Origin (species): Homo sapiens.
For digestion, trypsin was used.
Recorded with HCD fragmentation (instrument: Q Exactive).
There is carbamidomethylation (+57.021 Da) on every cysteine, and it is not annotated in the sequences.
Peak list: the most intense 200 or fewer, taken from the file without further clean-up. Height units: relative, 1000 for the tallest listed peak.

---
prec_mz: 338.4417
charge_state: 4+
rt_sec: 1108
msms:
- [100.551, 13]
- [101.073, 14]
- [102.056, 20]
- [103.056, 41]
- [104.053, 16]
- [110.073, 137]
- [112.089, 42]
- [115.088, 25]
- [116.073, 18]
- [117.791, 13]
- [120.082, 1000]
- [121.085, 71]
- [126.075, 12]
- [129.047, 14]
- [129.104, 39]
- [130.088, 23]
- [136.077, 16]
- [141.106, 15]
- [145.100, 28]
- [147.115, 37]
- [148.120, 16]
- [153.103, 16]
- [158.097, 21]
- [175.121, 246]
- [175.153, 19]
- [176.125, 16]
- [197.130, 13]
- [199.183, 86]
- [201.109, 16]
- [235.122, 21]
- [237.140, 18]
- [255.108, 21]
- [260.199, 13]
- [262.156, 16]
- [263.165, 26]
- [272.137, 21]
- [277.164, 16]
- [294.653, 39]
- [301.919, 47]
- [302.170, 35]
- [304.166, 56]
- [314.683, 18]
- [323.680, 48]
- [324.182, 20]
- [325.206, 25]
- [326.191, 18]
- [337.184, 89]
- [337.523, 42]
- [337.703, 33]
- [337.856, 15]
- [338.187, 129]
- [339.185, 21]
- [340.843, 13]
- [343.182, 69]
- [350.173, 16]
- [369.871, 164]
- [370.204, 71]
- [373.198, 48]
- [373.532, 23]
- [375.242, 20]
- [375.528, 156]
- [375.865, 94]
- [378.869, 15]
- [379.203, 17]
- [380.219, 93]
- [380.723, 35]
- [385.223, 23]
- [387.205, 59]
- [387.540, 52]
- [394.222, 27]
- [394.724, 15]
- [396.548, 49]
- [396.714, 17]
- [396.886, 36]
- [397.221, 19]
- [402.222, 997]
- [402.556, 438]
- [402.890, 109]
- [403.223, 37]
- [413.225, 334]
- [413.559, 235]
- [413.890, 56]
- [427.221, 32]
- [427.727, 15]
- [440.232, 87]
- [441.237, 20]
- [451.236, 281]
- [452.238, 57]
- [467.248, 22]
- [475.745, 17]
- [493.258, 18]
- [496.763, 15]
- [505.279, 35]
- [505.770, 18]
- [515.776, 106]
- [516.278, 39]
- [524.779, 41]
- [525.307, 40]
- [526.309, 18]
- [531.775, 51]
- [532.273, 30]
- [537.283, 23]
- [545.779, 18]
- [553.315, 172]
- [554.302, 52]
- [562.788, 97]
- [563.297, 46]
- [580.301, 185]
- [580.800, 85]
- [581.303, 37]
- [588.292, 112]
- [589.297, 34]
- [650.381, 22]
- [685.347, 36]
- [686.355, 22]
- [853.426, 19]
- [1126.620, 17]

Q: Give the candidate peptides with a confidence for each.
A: LIDRPAPHFER (99%)

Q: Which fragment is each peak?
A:
  175.121 y(1)+
  304.166 y(2)+
  451.236 y(3)+
  588.292 y(4)+
  294.653 y(4)++
  685.347 y(5)+
  343.182 y(5)++
  853.426 y(7)+
  427.221 y(7)++
  505.279 y(8)++
  562.788 y(9)++
  375.528 y(9)+++
  413.225 y(10)+++
  158.097 y(1)-NH3+
  496.763 y(8)-NH3++
  515.776 b(9)-NH3++
  580.301 b(10)-NH3++
  199.183 a(2)+
  235.122 internal-PH
  272.137 internal-DR
  385.223 internal-IDR
  440.232 internal-DRPA
  102.056 imm E
  110.073 imm H
  112.089 imm R-NH3
  120.082 imm F
  121.085 imm F 13C
  176.125 y(1)+ 13C
  375.865 y(9)+++ 13C
  413.559 y(10)+++ 13C
  413.890 y(10)+++ 13C2
  441.237 internal-DRPA 13C
  452.238 y(3)+ 13C
  516.278 b(9)-NH3++ 13C
  580.800 b(10)-NH3++ 13C
  581.303 b(10)-NH3++ 13C2
  589.297 y(4)+ 13C
  686.355 y(5)+ 13C

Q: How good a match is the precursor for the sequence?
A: The theoretical value, m/z 338.4374, yields a relative error of +12.8 ppm.

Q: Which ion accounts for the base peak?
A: m/z 120.082 = imm F; the immonium ion of phenylalanine.

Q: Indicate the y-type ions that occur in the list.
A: y1, y2, y3, y4, y5, y7, y8, y9 and y10.